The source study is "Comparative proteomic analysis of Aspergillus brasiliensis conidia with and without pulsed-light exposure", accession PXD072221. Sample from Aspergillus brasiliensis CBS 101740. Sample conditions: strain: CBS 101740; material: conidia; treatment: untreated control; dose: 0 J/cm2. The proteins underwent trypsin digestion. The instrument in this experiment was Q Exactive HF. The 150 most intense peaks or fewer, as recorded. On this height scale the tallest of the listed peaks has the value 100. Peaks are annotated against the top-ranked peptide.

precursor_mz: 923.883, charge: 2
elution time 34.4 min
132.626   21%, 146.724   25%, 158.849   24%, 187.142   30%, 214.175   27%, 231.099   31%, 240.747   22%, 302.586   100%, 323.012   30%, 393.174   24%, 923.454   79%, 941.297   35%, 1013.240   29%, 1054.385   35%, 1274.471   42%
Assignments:
- y7, 941.30
- y8, 1054.39
- y10, 1274.47
- a2, 187.14
Match: TLTEQGYIM(ox)DDDC(cam)NR
Certainty: weak
Also possible: nothing close